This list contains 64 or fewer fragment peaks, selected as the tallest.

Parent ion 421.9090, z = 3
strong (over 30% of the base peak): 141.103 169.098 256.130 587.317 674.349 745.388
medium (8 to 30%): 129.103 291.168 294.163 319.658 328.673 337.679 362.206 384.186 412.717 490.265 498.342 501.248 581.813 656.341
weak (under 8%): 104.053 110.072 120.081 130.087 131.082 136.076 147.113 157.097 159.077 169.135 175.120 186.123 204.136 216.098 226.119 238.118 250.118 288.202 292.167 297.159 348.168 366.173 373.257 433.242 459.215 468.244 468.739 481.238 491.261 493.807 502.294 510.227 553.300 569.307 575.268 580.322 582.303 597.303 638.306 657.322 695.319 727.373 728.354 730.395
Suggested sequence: NYKKDIEVVR
Est. probability: 90%
Calculated monoisotopic mass: 1262.6983 Da; Matched intensity: 12%; Backbone bonds with an ion: 5 of 9; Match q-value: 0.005; Residues the ladder does not order: N1-Y2, D5-I6
Matched peaks: 136.076 = Y immonium; 175.120 = y1; 250.118 = a2; 373.257 = y3; 493.807 = y8++; 502.294 = y4; 730.395 = y6; 745.388 = b6-NH3

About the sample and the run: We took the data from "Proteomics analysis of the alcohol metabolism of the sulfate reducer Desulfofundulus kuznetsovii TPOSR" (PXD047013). Sample: Desulfofundulus sp. TPOSR. The digestion used trypsin. Which instrument and fragmentation? Orbitrap Exploris 480 and HCD.